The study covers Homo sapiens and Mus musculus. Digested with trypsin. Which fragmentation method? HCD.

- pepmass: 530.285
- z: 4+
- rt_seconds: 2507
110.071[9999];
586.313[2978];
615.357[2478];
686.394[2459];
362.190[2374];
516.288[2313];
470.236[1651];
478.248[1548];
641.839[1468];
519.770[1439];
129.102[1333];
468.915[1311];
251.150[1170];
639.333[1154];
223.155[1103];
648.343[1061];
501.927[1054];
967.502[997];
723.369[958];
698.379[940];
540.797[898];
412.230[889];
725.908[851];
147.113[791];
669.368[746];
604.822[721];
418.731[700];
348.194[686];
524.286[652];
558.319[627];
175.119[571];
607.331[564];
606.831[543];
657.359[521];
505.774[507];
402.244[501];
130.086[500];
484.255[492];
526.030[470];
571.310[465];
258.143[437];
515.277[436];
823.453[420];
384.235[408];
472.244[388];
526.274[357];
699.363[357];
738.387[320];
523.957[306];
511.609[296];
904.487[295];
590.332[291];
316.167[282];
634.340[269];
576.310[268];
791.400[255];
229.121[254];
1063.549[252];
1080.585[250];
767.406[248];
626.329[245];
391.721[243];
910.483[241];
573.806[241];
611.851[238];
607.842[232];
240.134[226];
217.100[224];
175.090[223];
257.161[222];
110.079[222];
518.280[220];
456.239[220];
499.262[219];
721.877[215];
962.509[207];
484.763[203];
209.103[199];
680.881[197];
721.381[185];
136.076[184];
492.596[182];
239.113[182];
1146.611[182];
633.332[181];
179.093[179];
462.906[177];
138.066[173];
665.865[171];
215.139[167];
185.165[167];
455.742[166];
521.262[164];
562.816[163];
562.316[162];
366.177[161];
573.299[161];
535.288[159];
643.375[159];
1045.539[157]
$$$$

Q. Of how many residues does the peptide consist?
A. Residue count: 20.

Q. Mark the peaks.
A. y1 175.12; y4 402.24; y5 516.29; y6 615.36; y7 686.39; y8 823.45; y8^2 412.23; y9 910.48; y9^2 455.74; y10 967.50; y10^2 484.26; y11 1080.59; y11^2 540.80; y12^2 590.33; y13^2 641.84; y14^2 698.38; y15^3 511.61; y16^3 535.29; b3 384.24; b4 515.28; b4^2 258.14; b5 586.31; b6 723.37; b6^2 362.19; b7^2 418.73; b8^2 470.24; b9^2 519.77; b10^2 576.31; b11^2 604.82; b12^2 648.34; b13^3 478.25; b14^3 501.93; y5-NH3 499.26; y7-NH3 669.37; b12-H2O^2 639.33; a5 558.32; precursor-NH3^4 526.03; internal AH 209.10; internal LC 217.10; internal HL-CO 223.16; internal HL 251.15; internal LCV 316.17; imm H 110.07

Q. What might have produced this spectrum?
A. RINMAHLCVIGSHAVNGVAR (prob. 0.99)